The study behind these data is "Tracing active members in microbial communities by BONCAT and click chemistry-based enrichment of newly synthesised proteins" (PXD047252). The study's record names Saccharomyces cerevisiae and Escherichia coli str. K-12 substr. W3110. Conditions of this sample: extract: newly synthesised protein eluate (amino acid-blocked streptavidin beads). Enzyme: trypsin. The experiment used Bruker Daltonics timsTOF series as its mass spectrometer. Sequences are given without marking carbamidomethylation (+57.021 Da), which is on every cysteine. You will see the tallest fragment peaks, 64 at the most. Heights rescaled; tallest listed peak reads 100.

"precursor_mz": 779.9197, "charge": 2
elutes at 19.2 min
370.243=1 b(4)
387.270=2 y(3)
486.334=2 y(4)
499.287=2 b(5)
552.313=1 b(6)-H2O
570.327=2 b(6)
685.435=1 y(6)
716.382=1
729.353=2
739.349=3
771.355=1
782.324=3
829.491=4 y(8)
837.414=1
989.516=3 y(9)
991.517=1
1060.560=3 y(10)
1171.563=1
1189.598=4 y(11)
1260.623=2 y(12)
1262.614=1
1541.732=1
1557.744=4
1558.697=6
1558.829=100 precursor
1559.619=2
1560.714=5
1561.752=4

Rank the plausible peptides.
KAVAEACGSQAVIVR
Probability: 99%
Other possibilities: n/a

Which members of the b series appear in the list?
b4, b5 and b6.

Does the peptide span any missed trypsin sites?
Number missed: 1, directly after K1.

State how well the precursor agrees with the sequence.
The calculated m/z is 779.9221, so the error is -3.1 ppm.

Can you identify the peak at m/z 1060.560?
The peak at m/z 1060.560 is the ion y(10), which here means the last 10 residues (ACGSQAVIVR), charge 1+.